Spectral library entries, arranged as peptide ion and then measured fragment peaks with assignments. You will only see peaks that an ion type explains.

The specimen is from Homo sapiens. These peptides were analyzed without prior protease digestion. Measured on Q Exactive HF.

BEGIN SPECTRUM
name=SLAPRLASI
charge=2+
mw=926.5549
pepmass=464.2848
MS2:
70.066 ... 27% [P immonium]
86.097 ... 71% [L/I immonium]
112.087 ... 2% [R-NH3 immonium]
132.102 ... 15% [y(1)]
157.134 ... 3% [int(LA-CO)]
173.128 ... 100% [a(2)]
185.128 ... 2% [int(LA)]
201.123 ... 49% [b(2)]
219.133 ... 6% [y(2)]
254.160 ... 1% [int(PR)]
272.160 ... 4% [b(3)]
525.314 ... 5% [b(5)]
638.392 ... 2% [b(6)]
656.406 ... 37% [y(6)]
709.434 ... 2% [b(7)]
710.421 ... 3% [y(7)-NH3]
727.443 ... 44% [y(7)]
END SPECTRUM
Est. probability: 99%

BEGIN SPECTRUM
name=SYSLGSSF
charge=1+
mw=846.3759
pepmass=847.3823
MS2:
60.045 ... 24% [a(1)]
86.097 ... 72% [L/I immonium]
120.081 ... 17% [F immonium]
136.076 ... 52% [Y immonium]
166.086 ... 25% [y(1)]
214.082 ... 35% [int(GSS-H2O)]
223.107 ... 100% [a(2)]
232.094 ... 4% [int(GSS)]
235.107 ... 36% [y(2)-H2O]
240.133 ... 12% [int(SLG-H2O)]
251.102 ... 99% [b(2)]
253.117 ... 48% [y(2)]
258.145 ... 35% [int(SLG)]
310.140 ... 9% [a(3)]
322.139 ... 9% [y(3)-H2O]
338.134 ... 84% [b(3)]
340.149 ... 10% [y(3)]
345.176 ... 17% [int(SLGS)]
379.160 ... 39% [y(4)-H2O]
397.172 ... 6% [y(4)]
433.209 ... 13% [b(4)-H2O]
490.230 ... 9% [b(5)-H2O]
492.243 ... 6% [y(5)-H2O]
508.238 ... 6% [b(5)]
510.253 ... 4% [y(5)]
579.272 ... 4% [y(6)-H2O]
END SPECTRUM
Est. probability: 99%

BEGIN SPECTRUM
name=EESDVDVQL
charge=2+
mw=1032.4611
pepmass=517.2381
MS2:
72.081 ... 100% [V immonium]
84.045 ... 45% [E-H2O immonium]
86.097 ... 47% [L/I immonium]
88.040 ... 9% [D immonium]
101.071 ... 43% [Q immonium]
102.055 ... 6% [a(1)]
132.102 ... 36% [y(1)]
185.055 ... 1% [int(SD-H2O)]
187.108 ... 12% [int(DV-CO)]
203.066 ... 10% [int(SD)]
215.103 ... 15% [int(DV)]
228.135 ... 6% [int(VQ)]
231.098 ... 6% [a(2)]
241.081 ... 16% [b(2)-H2O]
242.150 ... 24% [y(2)-H2O]
243.133 ... 24% [y(2)-NH3]
259.092 ... 7% [b(2)]
260.161 ... 4% [y(2)]
302.133 ... 5% [int(SDV)]
314.096 ... 1% [int(ESD-H2O)]
328.114 ... 7% [b(3)-H2O]
330.131 ... 5% [int(DVD)]
332.109 ... 2% [int(ESD)]
341.220 ... 1% [y(3)-H2O]
346.124 ... 2% [b(3)]
417.162 ... 17% [int(SDVD)]
431.175 ... 1% [int(ESDV)]
443.141 ... 27% [b(4)-H2O]
461.153 ... 5% [b(4)]
532.223 ... 4% [a(5)]
542.209 ... 9% [b(5)-H2O]
560.219 ... 5% [b(5)]
657.235 ... 6% [b(6)-H2O]
675.250 ... 11% [b(6)]
END SPECTRUM
Est. probability: 99%

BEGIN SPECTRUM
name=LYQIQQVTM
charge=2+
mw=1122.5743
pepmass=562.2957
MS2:
84.045 ... 40% [Q-NH3 immonium]
86.097 ... 100% [L/I immonium]
101.072 ... 73% [Q immonium]
104.053 ... 22% [M immonium]
136.076 ... 63% [Y immonium]
150.059 ... 76% [y(1)]
233.096 ... 7% [y(2)-H2O]
249.159 ... 36% [a(2)]
251.106 ... 63% [y(2)]
277.155 ... 20% [b(2)]
311.172 ... 7% [int(QVT-H2O)]
329.183 ... 7% [int(QVT)]
356.191 ... 6% [int(QQV)]
370.208 ... 17% [int(QIQ)]
377.219 ... 3% [a(3)]
405.213 ... 42% [b(3)]
518.297 ... 12% [b(4)]
533.269 ... 4% [int(YQIQ)]
646.354 ... 7% [b(5)]
END SPECTRUM
Est. probability: 99%